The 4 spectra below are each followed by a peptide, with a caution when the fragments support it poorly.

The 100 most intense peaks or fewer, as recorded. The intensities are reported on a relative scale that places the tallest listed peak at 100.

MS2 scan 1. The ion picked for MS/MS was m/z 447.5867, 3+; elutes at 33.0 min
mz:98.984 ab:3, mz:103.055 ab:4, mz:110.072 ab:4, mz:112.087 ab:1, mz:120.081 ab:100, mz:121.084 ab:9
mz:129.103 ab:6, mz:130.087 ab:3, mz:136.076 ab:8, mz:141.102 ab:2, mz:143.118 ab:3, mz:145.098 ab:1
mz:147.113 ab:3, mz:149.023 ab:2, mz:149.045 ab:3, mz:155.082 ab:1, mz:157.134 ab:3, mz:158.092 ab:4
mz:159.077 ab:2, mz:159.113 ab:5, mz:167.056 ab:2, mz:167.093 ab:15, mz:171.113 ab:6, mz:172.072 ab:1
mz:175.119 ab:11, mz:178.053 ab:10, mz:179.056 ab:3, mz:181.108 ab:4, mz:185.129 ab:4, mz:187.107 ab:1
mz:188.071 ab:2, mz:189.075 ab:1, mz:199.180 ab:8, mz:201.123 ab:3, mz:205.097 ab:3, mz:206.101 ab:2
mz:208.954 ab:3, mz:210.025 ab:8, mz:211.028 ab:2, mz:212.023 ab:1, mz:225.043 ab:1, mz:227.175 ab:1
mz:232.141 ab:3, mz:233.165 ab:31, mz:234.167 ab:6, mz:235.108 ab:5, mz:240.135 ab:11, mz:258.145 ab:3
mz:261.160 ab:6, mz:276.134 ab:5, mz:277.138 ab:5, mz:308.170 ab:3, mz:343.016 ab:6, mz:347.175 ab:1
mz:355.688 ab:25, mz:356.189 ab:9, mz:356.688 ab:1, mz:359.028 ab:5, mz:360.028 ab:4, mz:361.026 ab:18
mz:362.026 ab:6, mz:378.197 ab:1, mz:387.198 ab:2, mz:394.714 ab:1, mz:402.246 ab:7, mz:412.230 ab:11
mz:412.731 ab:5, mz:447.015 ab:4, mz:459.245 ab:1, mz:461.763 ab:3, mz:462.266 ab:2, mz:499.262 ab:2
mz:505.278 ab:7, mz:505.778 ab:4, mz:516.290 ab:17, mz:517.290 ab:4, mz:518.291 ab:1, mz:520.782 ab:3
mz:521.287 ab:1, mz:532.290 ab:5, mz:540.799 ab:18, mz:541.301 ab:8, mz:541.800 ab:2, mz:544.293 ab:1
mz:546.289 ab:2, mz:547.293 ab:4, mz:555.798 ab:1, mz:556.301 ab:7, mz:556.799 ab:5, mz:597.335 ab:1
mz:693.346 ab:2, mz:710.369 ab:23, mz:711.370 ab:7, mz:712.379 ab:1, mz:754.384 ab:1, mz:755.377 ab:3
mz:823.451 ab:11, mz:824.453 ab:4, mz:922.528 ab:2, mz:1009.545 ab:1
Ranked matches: {"FLASVLH[+57.0215]NGLGR": "good, 90%"}
Precursor error: +1.6 ppm | Share of listed intensity explained: 67% | From protein: Large ribosomal subunit protein mL43 (MRPL43, Q8N983)
Marked peaks:
110.072,Imm-H
112.087,Imm-R-NH3
120.081,Imm-F
121.084,Imm-F isotope
143.118,int GL-CO
157.134,int LA-CO
158.092,y1-NH3
159.077,int AS
159.113,int SV-CO
171.113,int GL
172.072,int NG
175.119,y1
185.129,int LA
187.107,int SV
232.141,y2
233.165,a2
234.167,a2 isotope
240.135,int ASV-H2O
258.145,int ASV
261.160,b2
308.170,int LH[+57.0215]
347.175,y6-NH3 2+
355.688,y6 2+
356.189,y6 2+ isotope
356.688,y6 2+ 2nd isotope
402.246,y4
412.230,y7 2+
412.731,y7 2+ isotope
461.763,y8 2+
462.266,y8 2+ isotope
499.262,y5-NH3
505.278,y9 2+
505.778,y9 2+ isotope
516.290,y5
517.290,y5 isotope
518.291,y5 2nd isotope
532.290,y10-NH3 2+
540.799,y10 2+
541.301,y10 2+ isotope
541.800,y10 2+ 2nd isotope
597.335,y11 2+
693.346,y6-NH3
710.369,y6
711.370,y6 isotope
712.379,y6 2nd isotope
823.451,y7
824.453,y7 isotope
922.528,y8
1009.545,y9

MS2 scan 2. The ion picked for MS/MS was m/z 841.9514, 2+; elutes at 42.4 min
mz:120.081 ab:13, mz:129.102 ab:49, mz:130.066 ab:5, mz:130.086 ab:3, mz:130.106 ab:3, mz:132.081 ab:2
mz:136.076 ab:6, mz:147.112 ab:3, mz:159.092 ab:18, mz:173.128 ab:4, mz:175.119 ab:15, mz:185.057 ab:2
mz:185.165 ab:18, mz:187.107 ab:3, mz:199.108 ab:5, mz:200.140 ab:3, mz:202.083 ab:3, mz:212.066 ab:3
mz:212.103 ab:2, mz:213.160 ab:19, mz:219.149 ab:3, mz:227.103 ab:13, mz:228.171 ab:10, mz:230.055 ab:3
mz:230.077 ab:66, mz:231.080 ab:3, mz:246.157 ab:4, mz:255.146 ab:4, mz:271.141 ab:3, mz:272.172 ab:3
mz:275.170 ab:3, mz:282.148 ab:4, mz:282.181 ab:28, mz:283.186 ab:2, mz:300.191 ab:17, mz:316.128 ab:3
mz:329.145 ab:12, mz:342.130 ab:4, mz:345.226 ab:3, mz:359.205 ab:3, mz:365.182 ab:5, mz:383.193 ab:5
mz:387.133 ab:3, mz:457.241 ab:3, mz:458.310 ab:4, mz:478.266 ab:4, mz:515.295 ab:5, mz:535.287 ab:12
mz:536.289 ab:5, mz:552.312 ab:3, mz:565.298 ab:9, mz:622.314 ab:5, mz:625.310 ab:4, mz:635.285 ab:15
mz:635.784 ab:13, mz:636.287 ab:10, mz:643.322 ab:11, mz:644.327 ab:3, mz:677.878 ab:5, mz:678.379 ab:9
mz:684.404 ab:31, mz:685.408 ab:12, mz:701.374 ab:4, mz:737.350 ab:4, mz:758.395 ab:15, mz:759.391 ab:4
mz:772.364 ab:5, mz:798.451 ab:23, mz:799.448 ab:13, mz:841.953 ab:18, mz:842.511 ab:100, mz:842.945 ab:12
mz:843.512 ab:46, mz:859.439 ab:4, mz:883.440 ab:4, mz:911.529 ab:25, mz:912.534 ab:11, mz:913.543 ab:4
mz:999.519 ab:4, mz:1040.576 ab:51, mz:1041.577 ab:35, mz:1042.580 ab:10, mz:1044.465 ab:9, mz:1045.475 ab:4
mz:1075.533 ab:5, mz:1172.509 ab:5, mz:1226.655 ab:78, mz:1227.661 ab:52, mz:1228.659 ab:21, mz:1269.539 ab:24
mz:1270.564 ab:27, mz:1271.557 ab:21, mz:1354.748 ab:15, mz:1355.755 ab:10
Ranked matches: {"N[+0.9840]NVKWELNPEIVAR": "tentative, 55%", "NN[+0.9840]VKWELNPEIVAR": "tentative, 40%"}
Positional isomers that this scan does not fully resolve.
From protein: Large ribosomal subunit protein bL9m (MRPL9, Q9BYD2)
Marked peaks, assuming the first:
159.092,Imm-W
175.119,y1
185.165,int IV-CO
199.108,int PE-CO
202.083,a2
212.066,b2-H2O
212.103,int NP
213.160,int IV
227.103,int PE
228.171,int VK
230.077,b2
231.080,b2 isotope
246.157,y2
316.128,int WE
329.145,b3
345.226,y3
457.241,b4
458.310,y4
625.310,b5-H2O
643.322,b5
644.327,b5 isotope
677.878,y11 2+
684.404,y6
685.408,y6 isotope
772.364,b6
798.451,y7
799.448,y7 isotope
841.953,prec 2+
911.529,y8
912.534,y8 isotope
913.543,y8 2nd isotope
1040.576,y9
1041.577,y9 isotope
1042.580,y9 2nd isotope
1226.655,y10
1227.661,y10 isotope
1228.659,y10 2nd isotope
1354.748,y11
1355.755,y11 isotope

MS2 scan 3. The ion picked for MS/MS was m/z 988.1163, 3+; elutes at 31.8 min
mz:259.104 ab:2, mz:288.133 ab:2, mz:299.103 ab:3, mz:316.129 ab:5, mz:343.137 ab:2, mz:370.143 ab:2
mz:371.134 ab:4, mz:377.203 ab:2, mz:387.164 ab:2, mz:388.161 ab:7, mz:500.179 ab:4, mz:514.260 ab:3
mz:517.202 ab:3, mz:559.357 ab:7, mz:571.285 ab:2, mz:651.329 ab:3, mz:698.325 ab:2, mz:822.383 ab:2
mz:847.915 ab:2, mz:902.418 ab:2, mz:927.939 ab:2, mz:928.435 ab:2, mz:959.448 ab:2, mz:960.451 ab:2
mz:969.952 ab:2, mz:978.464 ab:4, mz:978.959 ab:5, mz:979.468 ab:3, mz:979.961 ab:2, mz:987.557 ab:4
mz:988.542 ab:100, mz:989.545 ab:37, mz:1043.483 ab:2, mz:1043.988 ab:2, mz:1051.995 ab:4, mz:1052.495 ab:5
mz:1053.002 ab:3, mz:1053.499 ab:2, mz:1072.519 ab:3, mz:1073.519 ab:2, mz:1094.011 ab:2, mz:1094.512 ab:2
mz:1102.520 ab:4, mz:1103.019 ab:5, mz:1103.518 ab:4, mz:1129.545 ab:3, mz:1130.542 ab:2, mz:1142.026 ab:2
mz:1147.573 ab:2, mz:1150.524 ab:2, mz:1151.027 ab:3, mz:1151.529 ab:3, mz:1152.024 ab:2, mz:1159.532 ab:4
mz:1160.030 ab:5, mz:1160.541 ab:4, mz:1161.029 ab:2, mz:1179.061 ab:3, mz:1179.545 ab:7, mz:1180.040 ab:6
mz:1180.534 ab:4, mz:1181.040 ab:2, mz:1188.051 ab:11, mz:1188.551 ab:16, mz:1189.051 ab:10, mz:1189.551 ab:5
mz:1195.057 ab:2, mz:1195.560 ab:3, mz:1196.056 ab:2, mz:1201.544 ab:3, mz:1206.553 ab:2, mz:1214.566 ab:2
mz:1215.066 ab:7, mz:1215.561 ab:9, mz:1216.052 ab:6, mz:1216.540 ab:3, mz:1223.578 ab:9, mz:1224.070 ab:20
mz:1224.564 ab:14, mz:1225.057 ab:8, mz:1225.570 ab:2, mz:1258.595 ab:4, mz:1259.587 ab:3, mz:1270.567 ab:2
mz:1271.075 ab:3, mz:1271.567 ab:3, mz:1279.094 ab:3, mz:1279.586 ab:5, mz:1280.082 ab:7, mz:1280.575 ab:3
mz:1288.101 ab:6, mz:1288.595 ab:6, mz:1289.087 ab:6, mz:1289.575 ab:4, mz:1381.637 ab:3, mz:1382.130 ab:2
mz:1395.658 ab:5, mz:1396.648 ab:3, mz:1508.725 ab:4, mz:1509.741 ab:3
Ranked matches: {"SNWEAGNTFTC[+57.0215]SVLHEGLHNH[+57.0215]HTEK": "tentative, 50%", "SNWEAGNTFTC[+57.0215]SVLHEGLHNHH[+57.0215]TEK": "speculative, 15%", "SNWEAGNTFTC[+57.0215]SVLHEGLH[+57.0215]NHHTEK": "speculative, 10%", "something else": "speculative, 25%"}
Positional isomers that this scan does not fully resolve.
Marked peaks, assuming the first:
288.133,int WE-CO
316.129,int WE
371.134,b3-NH3
377.203,y3
387.164,int WEA
388.161,b3
500.179,b4-NH3
514.260,y4
517.202,b4
698.325,y11 2+
822.383,y6
847.915,y14 2+
927.939,y15 2+
928.435,y15 2+ isotope
959.448,y7
960.451,y7 isotope
969.952,y16-NH3 2+
978.464,y16 2+
978.959,y16 2+ isotope
979.468,y16 2+ 2nd isotope
979.961,y16 2+ 3rd isotope
1043.483,y17-NH3 2+
1043.988,y17-NH3 2+ isotope
1051.995,y17 2+
1052.495,y17 2+ isotope
1053.002,y17 2+ 2nd isotope
1053.499,y17 2+ 3rd isotope
1072.519,y8
1073.519,y8 isotope
1094.011,y18-NH3 2+
1094.512,y18-NH3 2+ isotope
1102.520,y18 2+
1103.019,y18 2+ isotope
1103.518,y18 2+ 2nd isotope
1129.545,y9
1130.542,y9 isotope
1150.524,y19-H2O 2+
1151.027,y19-H2O 2+ isotope
1151.529,y19-H2O 2+ 2nd isotope
1152.024,y19-H2O 2+ 3rd isotope
1159.532,y19 2+
1160.030,y19 2+ isotope
1160.541,y19 2+ 2nd isotope
1179.061,y20-H2O 2+
1179.545,y20-NH3 2+
1180.040,y20-NH3 2+ isotope
1180.534,y20-NH3 2+ 2nd isotope
1181.040,y20-NH3 2+ 3rd isotope
1188.051,y20 2+
1188.551,y20 2+ isotope
1189.051,y20 2+ 2nd isotope
1189.551,y20 2+ 3rd isotope
1214.566,y21-H2O 2+
1215.066,y21-NH3 2+
1215.561,y21-NH3 2+ isotope
1216.052,y21-NH3 2+ 2nd isotope
1223.578,y21 2+
1224.070,y21 2+ isotope
1224.564,y21 2+ 2nd isotope
1225.057,y21 2+ 3rd isotope
1258.595,y10
1279.094,y22-H2O 2+
1279.586,y22-H2O 2+ isotope
1280.082,y22-H2O 2+ 2nd isotope
1280.575,y22-H2O 2+ 3rd isotope
1288.101,y22 2+
1288.595,y22 2+ isotope
1289.087,y22 2+ 2nd isotope
1395.658,y11
1508.725,y12
1509.741,y12 isotope

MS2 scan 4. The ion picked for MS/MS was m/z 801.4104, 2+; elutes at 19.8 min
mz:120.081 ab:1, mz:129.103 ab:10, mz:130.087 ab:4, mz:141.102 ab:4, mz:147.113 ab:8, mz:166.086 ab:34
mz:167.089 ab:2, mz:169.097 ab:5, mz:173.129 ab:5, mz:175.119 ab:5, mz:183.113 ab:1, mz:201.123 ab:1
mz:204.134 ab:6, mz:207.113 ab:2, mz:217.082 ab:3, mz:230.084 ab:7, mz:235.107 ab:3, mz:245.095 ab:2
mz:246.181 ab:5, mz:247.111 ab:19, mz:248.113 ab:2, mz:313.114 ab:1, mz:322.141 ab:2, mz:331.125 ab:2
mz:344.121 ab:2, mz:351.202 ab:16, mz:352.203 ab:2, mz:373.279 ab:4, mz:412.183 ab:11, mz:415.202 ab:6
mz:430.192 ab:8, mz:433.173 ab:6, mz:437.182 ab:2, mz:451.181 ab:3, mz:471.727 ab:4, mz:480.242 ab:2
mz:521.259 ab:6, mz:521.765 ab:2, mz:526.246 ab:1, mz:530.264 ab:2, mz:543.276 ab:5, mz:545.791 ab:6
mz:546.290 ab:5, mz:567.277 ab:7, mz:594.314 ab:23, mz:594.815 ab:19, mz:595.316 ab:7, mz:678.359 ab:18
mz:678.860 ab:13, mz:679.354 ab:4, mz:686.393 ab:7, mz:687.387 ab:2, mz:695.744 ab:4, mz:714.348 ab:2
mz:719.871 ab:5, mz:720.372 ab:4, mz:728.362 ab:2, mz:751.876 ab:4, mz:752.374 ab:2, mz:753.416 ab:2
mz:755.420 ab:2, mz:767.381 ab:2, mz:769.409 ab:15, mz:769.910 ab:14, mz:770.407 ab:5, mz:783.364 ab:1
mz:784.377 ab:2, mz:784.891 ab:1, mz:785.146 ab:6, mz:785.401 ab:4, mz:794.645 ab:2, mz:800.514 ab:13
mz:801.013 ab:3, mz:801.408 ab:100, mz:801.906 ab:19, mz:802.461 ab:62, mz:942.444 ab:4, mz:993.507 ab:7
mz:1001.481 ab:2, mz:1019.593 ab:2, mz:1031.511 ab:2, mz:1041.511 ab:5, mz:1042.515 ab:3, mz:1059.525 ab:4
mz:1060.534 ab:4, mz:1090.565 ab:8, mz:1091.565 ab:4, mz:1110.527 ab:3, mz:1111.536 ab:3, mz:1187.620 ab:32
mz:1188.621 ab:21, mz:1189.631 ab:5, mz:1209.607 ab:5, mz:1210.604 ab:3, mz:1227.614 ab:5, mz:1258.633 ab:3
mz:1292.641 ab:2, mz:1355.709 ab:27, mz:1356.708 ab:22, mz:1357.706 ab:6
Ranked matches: no peptide assigned

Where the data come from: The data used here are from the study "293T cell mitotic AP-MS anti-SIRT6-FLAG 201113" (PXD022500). Sample from Homo sapiens. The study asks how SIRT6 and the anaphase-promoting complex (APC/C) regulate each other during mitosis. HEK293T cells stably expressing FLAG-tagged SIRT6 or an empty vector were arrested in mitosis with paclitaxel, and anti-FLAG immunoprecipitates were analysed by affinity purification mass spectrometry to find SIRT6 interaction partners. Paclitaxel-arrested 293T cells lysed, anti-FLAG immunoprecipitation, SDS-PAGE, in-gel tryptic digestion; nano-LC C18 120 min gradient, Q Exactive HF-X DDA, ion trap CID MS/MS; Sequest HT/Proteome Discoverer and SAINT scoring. Experimental condition: strain: HEK293T; material: cells; treatment: paclitaxel (mitotic arrest); time: mitosis; medium: DMEM with 10% fetal bovine serum; extract: anti-FLAG immunoprecipitation, in-gel digest. Protease used: trypsin. The spectra were recorded with HCD fragmentation.